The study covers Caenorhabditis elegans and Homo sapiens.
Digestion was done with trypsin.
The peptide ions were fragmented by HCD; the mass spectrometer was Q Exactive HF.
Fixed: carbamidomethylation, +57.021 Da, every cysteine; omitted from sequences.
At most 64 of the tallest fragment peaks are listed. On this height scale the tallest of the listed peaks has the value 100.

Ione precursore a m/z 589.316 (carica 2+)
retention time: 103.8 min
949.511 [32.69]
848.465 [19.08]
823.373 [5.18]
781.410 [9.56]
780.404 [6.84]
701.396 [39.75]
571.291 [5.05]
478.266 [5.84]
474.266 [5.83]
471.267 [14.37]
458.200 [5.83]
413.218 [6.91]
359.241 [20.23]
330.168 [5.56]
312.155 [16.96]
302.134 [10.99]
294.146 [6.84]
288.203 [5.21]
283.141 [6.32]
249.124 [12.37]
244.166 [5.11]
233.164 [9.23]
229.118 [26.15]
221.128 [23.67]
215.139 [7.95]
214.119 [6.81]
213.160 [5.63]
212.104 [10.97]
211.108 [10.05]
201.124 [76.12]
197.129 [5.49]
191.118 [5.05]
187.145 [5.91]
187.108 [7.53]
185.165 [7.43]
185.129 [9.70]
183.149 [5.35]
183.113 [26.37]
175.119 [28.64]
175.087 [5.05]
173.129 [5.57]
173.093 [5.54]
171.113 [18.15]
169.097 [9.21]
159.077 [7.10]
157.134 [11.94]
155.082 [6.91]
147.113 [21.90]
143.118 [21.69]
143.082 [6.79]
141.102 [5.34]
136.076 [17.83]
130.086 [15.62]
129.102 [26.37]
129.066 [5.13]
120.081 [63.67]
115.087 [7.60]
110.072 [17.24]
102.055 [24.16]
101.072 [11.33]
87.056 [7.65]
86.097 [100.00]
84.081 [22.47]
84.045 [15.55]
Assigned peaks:
| m/z | ion |
|---|---|
| 175.12 | y1 +R |
| 288.20 | y2 +I |
| 359.24 | y3 +A |
| 474.27 | y4 +D |
| 701.40 | y6 +IN |
| 848.47 | y7 +F |
| 949.51 | y8 +T |
| 229.12 | b2 +EV |
| 330.17 | b3 +T |
| 211.11 | b2-H2O |
| 312.16 | b3-H2O |
| 102.06 | a1 |
| 201.12 | a2 |
| 157.13 | internal-AI-CO |
| 185.13 | internal-AI |
| 221.13 | internal-TF-CO |
| 249.12 | internal-TF |
| 84.05 | immonium E-H2O |
| 86.10 | immonium L/I |
| 87.06 | immonium N |
| 120.08 | immonium F |
Top candidate: EVTFINDAIR
P(correct): 0.99
PTMs: none
Elemental formula: C52H84N14O17
Theoretical neutral mass: 1176.6139 Da
Explained intensity: 56%
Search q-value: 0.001
Protein: Spliceosome-associated protein CWC15 homolog (cwc-15, O45766)
Residues the ladder does not order: E1-V2, I5-N6